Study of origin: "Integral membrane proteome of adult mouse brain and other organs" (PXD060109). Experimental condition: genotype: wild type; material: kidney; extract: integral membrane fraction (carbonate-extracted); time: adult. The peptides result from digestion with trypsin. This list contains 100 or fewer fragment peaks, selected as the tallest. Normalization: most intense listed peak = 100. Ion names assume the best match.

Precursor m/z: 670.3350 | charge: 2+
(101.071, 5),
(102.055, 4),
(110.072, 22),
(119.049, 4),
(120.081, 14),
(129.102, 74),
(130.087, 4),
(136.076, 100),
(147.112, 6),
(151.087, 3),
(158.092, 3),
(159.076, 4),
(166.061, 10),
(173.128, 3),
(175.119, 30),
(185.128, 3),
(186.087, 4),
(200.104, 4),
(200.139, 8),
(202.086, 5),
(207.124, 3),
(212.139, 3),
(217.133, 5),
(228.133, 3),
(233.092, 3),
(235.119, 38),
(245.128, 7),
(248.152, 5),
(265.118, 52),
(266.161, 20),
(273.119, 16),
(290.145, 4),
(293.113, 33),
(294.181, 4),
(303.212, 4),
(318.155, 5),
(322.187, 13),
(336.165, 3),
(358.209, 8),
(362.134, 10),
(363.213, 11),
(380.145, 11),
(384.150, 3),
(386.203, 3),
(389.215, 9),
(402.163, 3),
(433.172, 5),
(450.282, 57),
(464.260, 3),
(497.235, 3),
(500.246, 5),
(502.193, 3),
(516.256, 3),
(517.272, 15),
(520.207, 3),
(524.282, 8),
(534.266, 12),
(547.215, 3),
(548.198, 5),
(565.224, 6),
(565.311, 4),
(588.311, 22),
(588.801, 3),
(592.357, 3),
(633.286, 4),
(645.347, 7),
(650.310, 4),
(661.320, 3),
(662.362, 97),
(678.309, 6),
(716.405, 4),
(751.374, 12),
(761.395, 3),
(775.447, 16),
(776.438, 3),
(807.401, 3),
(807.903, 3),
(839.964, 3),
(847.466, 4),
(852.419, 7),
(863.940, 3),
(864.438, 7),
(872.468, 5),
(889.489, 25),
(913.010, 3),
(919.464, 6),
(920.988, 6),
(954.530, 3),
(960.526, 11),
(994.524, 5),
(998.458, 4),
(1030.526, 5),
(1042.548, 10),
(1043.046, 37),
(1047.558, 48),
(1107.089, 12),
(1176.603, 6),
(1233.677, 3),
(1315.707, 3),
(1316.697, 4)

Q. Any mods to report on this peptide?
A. No.

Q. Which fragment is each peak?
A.
m/z 147.112: y1 +K
m/z 303.212: y2 +R
m/z 450.282: y3 +F
m/z 565.311: y4 +D
m/z 662.362: y5 +P
m/z 775.447: y6 +I
m/z 889.489: y7 +N
m/z 960.526: y8 +A
m/z 1047.558: y9 +S
m/z 524.282: y9^2+
m/z 1176.603: y10 +E
m/z 588.801: y10^2+
m/z 293.113: b2 +YE
m/z 380.145: b3 +S
m/z 565.224: b5 +AN
m/z 678.309: b6 +I
m/z 129.102: y1-18
m/z 130.087: y1-17
m/z 872.468: y7-17
m/z 1030.526: y9-17
m/z 362.134: b3-18
m/z 433.172: b4-18
m/z 547.215: b5-18
m/z 548.198: b5-17
m/z 265.118: a2
m/z 650.310: a6
m/z 158.092: internal AN-28
m/z 159.076: internal SA
m/z 186.087: internal AN
m/z 200.139: internal NI-28
m/z 228.133: internal NI
m/z 273.119: internal SAN
m/z 386.203: internal SANI
m/z 402.163: internal ESAN
m/z 516.256: internal PDFR
m/z 102.055: E immonium
m/z 120.081: F immonium
m/z 136.076: Y immonium

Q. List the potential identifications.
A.
- YESANIPDFRK, almost certain

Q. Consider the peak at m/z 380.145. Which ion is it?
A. mz=380.145; ion=b3; description=the first 3 residues (YES), charge 1+

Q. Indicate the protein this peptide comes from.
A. UDP-glucuronosyltransferase 3A2 (Ugt3a2, Q8JZZ0), residues 58 to 68; it is shared, with other genes numbering 1.